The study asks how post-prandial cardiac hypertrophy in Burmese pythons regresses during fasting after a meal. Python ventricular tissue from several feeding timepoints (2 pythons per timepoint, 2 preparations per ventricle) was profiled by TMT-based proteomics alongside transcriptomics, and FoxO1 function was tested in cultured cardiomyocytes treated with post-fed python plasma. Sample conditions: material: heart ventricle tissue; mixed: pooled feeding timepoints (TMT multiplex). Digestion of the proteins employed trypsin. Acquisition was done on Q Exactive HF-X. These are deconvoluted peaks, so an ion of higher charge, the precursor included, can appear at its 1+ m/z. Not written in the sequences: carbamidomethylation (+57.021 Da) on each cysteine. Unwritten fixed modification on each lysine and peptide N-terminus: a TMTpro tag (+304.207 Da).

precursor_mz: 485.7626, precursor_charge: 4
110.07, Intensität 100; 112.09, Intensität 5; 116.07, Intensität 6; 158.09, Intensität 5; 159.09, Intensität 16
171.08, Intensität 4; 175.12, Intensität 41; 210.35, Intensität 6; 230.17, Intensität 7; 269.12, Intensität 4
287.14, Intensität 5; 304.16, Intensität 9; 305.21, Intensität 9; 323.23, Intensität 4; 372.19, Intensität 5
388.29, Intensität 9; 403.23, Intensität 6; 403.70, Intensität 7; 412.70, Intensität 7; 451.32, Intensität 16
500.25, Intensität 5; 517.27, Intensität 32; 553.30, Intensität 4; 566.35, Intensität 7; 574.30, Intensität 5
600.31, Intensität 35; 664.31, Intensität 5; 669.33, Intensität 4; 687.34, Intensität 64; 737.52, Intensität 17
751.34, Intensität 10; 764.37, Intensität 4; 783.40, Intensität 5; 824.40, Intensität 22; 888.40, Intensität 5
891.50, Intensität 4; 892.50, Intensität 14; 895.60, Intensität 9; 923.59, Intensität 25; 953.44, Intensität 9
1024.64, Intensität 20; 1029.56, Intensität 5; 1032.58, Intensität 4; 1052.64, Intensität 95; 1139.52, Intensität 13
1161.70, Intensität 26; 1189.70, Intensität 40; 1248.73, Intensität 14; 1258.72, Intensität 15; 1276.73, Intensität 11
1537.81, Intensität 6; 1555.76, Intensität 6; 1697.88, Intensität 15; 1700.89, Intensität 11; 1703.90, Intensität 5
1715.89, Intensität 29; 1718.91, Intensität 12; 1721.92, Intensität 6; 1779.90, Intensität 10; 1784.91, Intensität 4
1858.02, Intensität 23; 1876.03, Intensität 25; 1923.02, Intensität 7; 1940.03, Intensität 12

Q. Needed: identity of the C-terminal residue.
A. Arginine, symbol R.

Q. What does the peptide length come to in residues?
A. 10 amino acid residues.

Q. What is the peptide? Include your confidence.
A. KWEHSM[Oxidation]NVER - 0.99

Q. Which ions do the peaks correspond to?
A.
110.07  immonium H
112.09  immonium R-NH3
158.09  y1-NH3
159.09  immonium W
175.12  y1
287.14  y2-NH3
304.16  y2
305.21  intact tag
403.23  y3
500.25  y4-NH3
517.27  y4
600.31  y5-CH4SO
664.31  y5
687.34  y6-CH4SO
737.52  b1
751.34  y6
824.40  y7-CH4SO
888.40  y7
895.60  a2
923.59  b2
953.44  y8-CH4SO
1024.64  a3
1052.64  b3
1139.52  y9-CH4SO
1161.70  a4
1189.70  b4
1248.73  a5
1258.72  b5-H2O
1276.73  b5
1537.81  b7
1940.03  p

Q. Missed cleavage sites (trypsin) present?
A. Missed cleavage count: 1; located after K1.